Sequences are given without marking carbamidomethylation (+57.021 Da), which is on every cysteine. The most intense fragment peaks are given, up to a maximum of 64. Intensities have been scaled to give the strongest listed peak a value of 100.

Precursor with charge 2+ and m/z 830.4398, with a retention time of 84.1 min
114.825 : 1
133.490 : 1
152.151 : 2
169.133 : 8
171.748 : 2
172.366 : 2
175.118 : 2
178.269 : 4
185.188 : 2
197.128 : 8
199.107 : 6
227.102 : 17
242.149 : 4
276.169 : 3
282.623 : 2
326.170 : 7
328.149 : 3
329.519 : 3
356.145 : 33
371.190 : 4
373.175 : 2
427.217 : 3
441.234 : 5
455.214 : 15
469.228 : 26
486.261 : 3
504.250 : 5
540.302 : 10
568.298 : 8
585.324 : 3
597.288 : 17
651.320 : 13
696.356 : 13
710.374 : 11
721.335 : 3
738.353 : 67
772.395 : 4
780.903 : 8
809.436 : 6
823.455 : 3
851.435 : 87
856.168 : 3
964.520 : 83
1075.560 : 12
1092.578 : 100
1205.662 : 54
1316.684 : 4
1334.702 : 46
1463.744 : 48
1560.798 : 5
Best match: VPEELQIISFNNTR (99%)
Mods: none
Elemental formula: C73H118N20O24
Precursor mass error: +1.4 ppm
Intensity explained: 94%
Bond coverage: 12 of 13
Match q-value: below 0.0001
Protein match: Catabolite control protein A (ccpA, P67655)
Neutral mass: 1658.865 Da
Stretches of unproven order: none
Fragment assignments:
m/z 169.13: a2
m/z 175.12: y1
m/z 197.13: b2
m/z 199.11: internal PE-CO
m/z 227.10: internal PE
m/z 242.15: internal LQ
m/z 276.17: y2
m/z 326.17: b3
m/z 356.15: internal PEE
m/z 371.19: internal ELQ
m/z 427.22: a4
m/z 455.21: b4
m/z 469.23: internal PEEL
m/z 504.25: y4
m/z 540.30: a5
m/z 568.30: b5
m/z 597.29: internal PEELQ
m/z 651.32: y5
m/z 696.36: b6
m/z 710.37: internal PEELQI
m/z 738.35: y6
m/z 772.40: y13-NH3²⁺
m/z 780.90: y13²⁺
m/z 809.44: b7
m/z 851.44: y7
m/z 964.52: y8
m/z 1075.56: y9-NH3
m/z 1092.58: y9
m/z 1205.66: y10
m/z 1316.68: y11-H2O
m/z 1334.70: y11
m/z 1463.74: y12
m/z 1560.80: y13

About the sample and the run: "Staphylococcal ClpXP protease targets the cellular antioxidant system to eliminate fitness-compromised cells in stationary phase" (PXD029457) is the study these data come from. This one is from Staphylococcus aureus. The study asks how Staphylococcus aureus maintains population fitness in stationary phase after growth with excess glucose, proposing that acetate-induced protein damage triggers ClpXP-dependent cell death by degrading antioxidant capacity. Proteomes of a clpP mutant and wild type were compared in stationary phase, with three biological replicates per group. Peptides were generated by digestion with trypsin. Data acquired on Orbitrap Fusion Lumos.